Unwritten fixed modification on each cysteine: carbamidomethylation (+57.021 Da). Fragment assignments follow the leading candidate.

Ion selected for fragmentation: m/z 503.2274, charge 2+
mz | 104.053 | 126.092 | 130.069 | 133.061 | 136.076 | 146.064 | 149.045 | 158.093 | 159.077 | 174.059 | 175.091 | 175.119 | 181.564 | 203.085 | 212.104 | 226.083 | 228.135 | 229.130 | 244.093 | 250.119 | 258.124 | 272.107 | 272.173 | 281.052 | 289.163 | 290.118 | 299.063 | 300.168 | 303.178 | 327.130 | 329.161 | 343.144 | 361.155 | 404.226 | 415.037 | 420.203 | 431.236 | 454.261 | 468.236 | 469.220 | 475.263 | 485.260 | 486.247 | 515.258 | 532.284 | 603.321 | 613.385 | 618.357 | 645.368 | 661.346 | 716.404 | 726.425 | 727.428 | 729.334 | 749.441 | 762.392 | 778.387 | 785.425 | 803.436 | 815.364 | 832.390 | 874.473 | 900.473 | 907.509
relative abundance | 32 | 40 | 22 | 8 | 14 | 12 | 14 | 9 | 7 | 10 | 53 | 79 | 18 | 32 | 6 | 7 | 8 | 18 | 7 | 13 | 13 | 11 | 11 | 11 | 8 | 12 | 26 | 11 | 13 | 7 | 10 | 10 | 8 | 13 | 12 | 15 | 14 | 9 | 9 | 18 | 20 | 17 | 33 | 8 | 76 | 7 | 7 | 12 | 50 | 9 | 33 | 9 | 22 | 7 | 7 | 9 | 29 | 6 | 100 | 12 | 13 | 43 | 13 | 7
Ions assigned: 175.12: y(1) +R; 303.18: y(2) +Q; 404.23: y(3) +T; 475.26: y(4) +A; 603.32: y(5) +Q; 832.39: y(7) +DN; 174.06: b(1) +(ac)-M; 158.09: y(1)-NH3; 229.13: y(4)-H2O^2; 815.36: y(7)-NH3; 146.06: a(1); 104.05: imm(M)
Proposed sequence: (ac)-MDNQATQR (99%)
Formula: C38H64N14O16S; Bond coverage: 6 of 7; Precursor neutral mass: 1004.440 Da; Residues whose order the peaks leave open: D2-N3
Likely co-fragmented peptide: MASAITQQR (2+), giving 203.09: b(2); 290.12: b(3); 361.16: b(4); 431.24: y(3); 532.28: y(4); 645.37: y(5); 716.40: y(6); 803.44: y(7); 874.47: y(8)

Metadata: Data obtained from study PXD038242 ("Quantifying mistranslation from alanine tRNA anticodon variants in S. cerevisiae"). Organism: Saccharomyces cerevisiae. Sample details: material: cells; medium: medium lacking leucine and uracil. Peptides were produced with trypsin as the protease. The fragmentation method was HCD, and the measurements were made on Orbitrap Eclipse.